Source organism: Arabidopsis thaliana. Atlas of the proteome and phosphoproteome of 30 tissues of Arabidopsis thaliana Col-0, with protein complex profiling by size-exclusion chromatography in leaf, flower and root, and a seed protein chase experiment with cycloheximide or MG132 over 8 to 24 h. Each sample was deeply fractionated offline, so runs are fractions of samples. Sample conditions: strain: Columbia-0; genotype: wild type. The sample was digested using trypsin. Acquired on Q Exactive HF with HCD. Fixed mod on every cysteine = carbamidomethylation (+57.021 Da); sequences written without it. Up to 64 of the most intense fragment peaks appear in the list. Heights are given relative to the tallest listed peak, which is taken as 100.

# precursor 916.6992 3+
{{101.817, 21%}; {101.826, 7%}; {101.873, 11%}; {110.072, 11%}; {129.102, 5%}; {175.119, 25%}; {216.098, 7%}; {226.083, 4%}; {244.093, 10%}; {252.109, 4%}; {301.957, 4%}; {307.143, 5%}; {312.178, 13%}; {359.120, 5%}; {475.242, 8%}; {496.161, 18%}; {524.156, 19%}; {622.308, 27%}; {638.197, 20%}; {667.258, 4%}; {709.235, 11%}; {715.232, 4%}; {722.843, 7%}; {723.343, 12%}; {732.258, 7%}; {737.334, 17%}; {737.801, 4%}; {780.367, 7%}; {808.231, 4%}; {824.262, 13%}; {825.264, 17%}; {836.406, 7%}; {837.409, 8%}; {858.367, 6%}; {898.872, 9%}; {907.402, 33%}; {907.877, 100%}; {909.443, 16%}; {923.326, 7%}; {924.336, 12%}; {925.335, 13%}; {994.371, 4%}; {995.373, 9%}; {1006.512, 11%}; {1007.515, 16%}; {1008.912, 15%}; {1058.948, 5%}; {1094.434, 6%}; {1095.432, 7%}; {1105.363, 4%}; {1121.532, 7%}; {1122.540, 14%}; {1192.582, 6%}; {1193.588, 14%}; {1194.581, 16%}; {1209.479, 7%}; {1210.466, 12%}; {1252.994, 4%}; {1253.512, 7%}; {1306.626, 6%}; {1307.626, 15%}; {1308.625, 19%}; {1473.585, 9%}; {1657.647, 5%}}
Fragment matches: 129.10 y1-H2O; 216.10 a2; 226.08 b2-H2O; 244.09 b2; 307.14 y2; 359.12 b3; 667.26 y5; 715.23 b6-NH3; 732.26 b6; 858.37 y14++; 1008.91 y16++; 1105.36 y8; 1252.99 y20++; 1473.59 y12
Candidate: NEDCNVWDNKPGTLCYDCEACK
Estimated confidence: 90%
Next best: none close
Modifications: only the fixed ones; Formula: C111H166N32O42S4; Calculated monoisotopic mass: 2747.0720 Da; Backbone bonds with an ion: 8 of 21; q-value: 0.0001